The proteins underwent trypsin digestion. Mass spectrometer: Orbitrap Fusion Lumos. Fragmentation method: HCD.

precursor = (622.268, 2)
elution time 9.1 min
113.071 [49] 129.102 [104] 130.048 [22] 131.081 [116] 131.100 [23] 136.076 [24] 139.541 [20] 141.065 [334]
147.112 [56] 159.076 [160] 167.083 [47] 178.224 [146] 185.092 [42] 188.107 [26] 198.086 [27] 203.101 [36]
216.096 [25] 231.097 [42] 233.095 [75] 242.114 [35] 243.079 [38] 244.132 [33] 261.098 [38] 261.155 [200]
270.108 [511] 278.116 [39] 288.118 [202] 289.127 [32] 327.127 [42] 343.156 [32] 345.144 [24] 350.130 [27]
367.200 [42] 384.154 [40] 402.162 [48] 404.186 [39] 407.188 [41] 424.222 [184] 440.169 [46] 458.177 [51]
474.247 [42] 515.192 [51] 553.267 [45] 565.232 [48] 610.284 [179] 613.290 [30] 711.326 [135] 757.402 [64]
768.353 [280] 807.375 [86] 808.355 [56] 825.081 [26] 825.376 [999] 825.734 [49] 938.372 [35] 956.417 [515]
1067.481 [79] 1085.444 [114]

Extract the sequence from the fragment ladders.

Precursor neutral mass is 1242.521 Da (m/z 622.268, charge state 2+).

Series: y; read from: C-terminus; start: water plus a proton (19.018):
y1 147.112: +128.094 = K
y2 261.155: +114.043 = N
y3 424.222: +163.067 = Y
y4 553.267: +129.045 = E
y5 610.284: +57.017 = G
y6 711.326: +101.042 = T
y7 768.353: +57.027 = G
y8 825.376: +57.023 = G
y9 956.417: +131.041 = M
y10 1085.444: +129.027 = E
Step from the last y ion to MH+: 158.08 = a gap that could be A + S, or G + T

Starting from a proton (1.007), the b series reads from the N-terminus:
b2 159.076: +158.069 = a gap that could be A + S, or G + T
b3 288.118: +129.042 = E

Putting the steps together: [158.069]EMGGTGEYNK. This is not a full sequence.

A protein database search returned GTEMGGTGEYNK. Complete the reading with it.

158.069 = GT (calculated 158.069)
Total: 1242.519 Da calculated, 1242.521 Da from the precursor.

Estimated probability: 99%
Peak assignments:
129.102  y1-H2O
131.081  a2
136.076  Imm-Y
141.065  b2-H2O
147.112  y1
159.076  b2
198.086  int GGT-H2O
203.101  int TE-CO
216.096  int GGT
231.097  int TE
244.132  y2-NH3
261.155  y2
270.108  b3-H2O
278.116  int YN
288.118  b3
404.186  y8-H2O(2+)
407.188  y3-NH3
424.222  y3
458.177  b5-H2O
515.192  b6-H2O
553.267  y4
610.284  y5
711.326  y6
768.353  y7
807.375  y8-H2O
808.355  y8-NH3
825.376  y8
956.417  y9
1085.444  y10